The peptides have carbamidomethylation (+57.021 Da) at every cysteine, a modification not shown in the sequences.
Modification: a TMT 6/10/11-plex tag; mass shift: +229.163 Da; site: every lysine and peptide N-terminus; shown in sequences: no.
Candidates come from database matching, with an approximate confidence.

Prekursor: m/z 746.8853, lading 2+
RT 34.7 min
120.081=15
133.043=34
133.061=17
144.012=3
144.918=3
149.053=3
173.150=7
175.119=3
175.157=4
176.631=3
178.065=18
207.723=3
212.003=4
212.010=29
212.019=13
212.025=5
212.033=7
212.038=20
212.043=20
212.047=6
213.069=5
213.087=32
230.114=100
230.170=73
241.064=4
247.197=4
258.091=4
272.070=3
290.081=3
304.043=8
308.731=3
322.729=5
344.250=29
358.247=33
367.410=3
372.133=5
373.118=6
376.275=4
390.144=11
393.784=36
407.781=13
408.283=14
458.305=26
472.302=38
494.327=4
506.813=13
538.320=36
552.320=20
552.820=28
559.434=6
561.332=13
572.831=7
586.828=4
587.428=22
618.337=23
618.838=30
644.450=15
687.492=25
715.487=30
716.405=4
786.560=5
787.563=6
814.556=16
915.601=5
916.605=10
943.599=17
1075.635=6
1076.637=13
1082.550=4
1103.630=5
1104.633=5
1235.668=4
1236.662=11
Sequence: KGAVECCPN
Estimated confidence: 0.99
Formula: C56[13C]8H107N15[15N]2O19S2; Protein: DnaJ homolog subfamily A member 1 (Dnaja1, P63037); Location: 144-152; Observed mass: 1491.756 Da; Order not shown by the fragments: none
Fragment ions: C(cam) immonium (133.043) | y1 (133.061) | y2-NH3 (213.087) | y2 (230.114) | whole tag (230.170) | y3-H2O (372.133) | y3-NH3 (373.118) | y3 (390.144) | b4++ (407.781) | b5++ (472.302) | b6++ (552.320) | a1 (559.434) | b1 (587.428) | b2 (644.450) | a3 (687.492) | b3 (715.487) | a4 (786.560) | a4 M+1 (787.563) | b4 (814.556) | a5 (915.601) | b5 (943.599) | a6 (1075.635) | b6 (1103.630) | b6 M+1 (1104.633)

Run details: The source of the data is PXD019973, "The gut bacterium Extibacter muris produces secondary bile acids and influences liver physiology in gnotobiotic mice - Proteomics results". The sample analysed here came from Mus musculus. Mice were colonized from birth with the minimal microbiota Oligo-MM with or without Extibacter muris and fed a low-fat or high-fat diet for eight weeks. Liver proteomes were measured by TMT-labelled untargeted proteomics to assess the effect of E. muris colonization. Sample details: material: liver. The proteins were cleaved with trypsin. The mass spectrometer was Q Exactive HF.